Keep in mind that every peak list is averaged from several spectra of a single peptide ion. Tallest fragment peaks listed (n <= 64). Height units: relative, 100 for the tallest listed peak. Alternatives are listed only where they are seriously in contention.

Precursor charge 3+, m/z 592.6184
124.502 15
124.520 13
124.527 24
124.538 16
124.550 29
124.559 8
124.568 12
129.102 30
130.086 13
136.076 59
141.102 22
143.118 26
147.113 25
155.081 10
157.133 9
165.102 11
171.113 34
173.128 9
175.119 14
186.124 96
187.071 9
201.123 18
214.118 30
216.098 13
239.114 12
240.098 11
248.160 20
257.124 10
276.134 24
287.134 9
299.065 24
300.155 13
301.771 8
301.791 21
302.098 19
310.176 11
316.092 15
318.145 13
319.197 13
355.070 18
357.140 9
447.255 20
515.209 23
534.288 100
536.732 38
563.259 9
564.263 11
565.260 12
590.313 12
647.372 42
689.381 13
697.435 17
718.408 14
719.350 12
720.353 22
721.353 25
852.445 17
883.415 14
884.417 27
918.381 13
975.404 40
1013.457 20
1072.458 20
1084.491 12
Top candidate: [+57.0215]-GVGEDISDGGNAISGAATK
How sure: possible
Alternatives: GVGE[+57.0215]DISDGGNAISGAATK - unlikely; GVGED[+57.0215]ISDGGNAISGAATK - unlikely
Source protein: Entericidin B (ecnB, P0ADB7)
Explained peaks for the first candidate: y1-18 (129.10), y1-17 (130.09), y1 (147.11), a2 (186.12), b2 (214.12), int. SGA (216.10), y2 (248.16), int. SGAA (287.13), int. GED (302.10), y3 (319.20), y5 (447.26), b5 (515.21), y6 (534.29), y7 (647.37), y8 (718.41)

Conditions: The sample was taken from Escherichia coli. Peptides were fragmented with HCD.